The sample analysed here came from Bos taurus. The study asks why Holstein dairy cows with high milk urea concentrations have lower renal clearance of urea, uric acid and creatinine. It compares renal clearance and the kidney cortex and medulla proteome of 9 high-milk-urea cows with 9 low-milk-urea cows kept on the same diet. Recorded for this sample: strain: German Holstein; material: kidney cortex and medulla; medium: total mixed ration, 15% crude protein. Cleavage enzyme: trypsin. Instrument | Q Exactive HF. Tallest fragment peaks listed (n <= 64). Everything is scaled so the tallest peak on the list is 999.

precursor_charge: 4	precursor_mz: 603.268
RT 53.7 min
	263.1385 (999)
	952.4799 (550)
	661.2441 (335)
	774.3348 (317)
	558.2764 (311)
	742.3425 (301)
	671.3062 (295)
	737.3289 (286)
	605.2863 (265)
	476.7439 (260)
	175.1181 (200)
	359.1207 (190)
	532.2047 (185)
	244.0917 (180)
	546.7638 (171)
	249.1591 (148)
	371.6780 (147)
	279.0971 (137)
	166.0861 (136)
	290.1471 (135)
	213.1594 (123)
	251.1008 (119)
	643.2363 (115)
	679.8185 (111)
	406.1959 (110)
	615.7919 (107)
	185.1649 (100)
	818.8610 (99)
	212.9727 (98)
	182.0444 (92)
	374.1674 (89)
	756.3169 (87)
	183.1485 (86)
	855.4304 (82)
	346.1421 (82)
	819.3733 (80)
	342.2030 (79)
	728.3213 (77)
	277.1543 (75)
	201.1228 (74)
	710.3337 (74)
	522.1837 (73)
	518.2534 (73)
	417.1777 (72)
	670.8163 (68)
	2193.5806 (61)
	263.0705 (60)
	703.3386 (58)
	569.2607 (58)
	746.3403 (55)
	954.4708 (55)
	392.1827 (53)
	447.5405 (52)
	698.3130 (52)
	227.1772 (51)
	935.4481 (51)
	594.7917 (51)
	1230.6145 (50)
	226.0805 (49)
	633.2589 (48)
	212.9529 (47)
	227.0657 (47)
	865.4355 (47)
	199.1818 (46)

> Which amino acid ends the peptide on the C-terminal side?
Arginine (R)

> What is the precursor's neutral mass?
In daltons, 2409.043, from (m/z − 1.00728) × 4.

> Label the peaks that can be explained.
| m/z | ion |
|---|---|
| 175.1181 | y1 |
| 290.1471 | y2 |
| 518.2534 | y4 |
| 605.2863 | y5 |
| 742.3425 | y6 |
| 371.6780 | y6++ |
| 855.4304 | y7 |
| 952.4799 | y8 |
| 476.7439 | y8++ |
| 558.2764 | y9++ |
| 615.7919 | y10++ |
| 679.8185 | y11++ |
| 737.3289 | y12++ |
| 818.8610 | y13++ |
| 346.1421 | b3 |
| 417.1777 | b4 |
| 532.2047 | b5 |
| 661.2441 | b6 |
| 774.3348 | b7 |
| 935.4481 | y8-NH3 |
| 670.8163 | y11-H2O++ |
| 671.3062 | y11-NH3++ |
| 728.3213 | y12-H2O++ |
| 643.2363 | b6-H2O |
| 710.3337 | b7-CH4SO |
| 756.3169 | b7-H2O |
| 746.3403 | a7 |
| 244.0917 | internal DQ |
| 249.1591 | internal LY-CO |
| 251.1008 | internal YD-CO |
| 277.1543 | internal LY |
| 279.0971 | internal YD |
| 359.1207 | internal DQD |
| 392.1827 | internal LYD |
| 406.1959 | internal ELY |
| 522.1837 | internal YDQD |

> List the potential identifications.
PTM[Oxidation]ADELYDQDYPIHSVEDR [high, 95%]